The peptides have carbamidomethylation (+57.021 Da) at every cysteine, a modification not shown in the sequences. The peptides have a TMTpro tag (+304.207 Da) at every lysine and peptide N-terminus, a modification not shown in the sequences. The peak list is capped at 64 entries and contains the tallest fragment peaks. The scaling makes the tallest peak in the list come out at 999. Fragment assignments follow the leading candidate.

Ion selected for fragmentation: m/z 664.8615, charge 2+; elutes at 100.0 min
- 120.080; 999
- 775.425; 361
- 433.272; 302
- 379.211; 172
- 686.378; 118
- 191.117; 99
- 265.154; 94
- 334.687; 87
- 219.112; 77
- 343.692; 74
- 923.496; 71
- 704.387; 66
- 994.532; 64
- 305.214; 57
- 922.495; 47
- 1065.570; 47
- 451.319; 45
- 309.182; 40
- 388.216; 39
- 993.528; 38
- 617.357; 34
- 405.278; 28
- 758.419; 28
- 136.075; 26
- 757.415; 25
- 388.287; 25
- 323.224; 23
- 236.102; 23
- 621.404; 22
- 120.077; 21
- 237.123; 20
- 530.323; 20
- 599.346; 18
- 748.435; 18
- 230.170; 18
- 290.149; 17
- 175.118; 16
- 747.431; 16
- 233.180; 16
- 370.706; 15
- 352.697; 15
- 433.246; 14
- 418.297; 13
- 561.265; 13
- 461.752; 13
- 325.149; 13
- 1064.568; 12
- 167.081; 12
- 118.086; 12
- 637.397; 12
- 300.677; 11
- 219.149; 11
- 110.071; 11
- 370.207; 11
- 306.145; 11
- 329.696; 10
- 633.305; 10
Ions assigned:
118.09 y1
120.08 imm F
191.12 int(AF-CO)
219.11 int(AF)
265.15 y2
290.15 int(AFA)
305.21 cleaved tag
306.15 int(SAF)
405.28 a1
433.27 b1
530.32 b2
561.27 int(PSSAFA)
599.35 b3-H2O
617.36 b3
686.38 b4-H2O
704.39 b4
747.43 a5
757.42 b5-H2O
775.43 b5
922.50 b6
993.53 b7
1064.57 b8
First choice: QPSSAFAAFV
Assignment confidence: near certain, 99%
Modified residues: only the fixed ones | Monoisotopic mass: 1327.7097 Da | Error: -0.9 ppm | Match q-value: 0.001 | Organism: Homo sapiens | Neutral mass: 1327.708 Da | Termini: one end was not made by the enzyme | Stretches of unproven order: none

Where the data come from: Species sampled: Homo sapiens. The digestion used trypsin. Instrument = Orbitrap Exploris 480; fragmentation = HCD.